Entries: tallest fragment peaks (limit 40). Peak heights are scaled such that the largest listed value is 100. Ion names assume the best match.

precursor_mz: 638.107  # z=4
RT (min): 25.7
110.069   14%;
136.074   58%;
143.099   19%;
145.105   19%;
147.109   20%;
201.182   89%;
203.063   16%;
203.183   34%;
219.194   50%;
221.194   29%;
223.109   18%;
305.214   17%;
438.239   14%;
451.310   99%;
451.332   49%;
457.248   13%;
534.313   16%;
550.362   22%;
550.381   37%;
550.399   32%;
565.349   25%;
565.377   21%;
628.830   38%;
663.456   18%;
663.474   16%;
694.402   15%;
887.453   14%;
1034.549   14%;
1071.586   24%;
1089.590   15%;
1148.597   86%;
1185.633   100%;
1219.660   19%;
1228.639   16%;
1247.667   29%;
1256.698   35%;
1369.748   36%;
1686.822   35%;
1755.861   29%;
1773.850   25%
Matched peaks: y1 (451.310); y2 (550.381); y3 (663.474); b5^2 (438.239); b7 (1071.586); b8 (1185.633); b9^2 (628.830); b10 (1369.748); b13 (1686.822); b14 (1773.850); b14^2 (887.453); b14-H2O (1755.861)
Possible sequences:
1. (itraq8)-GERPMPVNALSDDSILVK(itraq8) (near certain, 99%)
Formula: C97[13C]14H189N29[15N]2O34S; Species: Arachis hypogaea; Measured neutral mass: 2548.399 Da

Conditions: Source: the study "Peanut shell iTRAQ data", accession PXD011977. Species of origin: Arachis hypogaea. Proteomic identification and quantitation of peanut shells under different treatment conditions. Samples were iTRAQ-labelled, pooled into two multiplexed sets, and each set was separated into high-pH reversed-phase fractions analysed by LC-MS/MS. Conditions of this sample: run type: fraction series; material: shell; extract: high-pH reversed-phase peptide fraction; itraq channels: mixed treatment conditions. The protease here was trypsin. The mass spectrometer used for acquisition was TripleTOF 5600.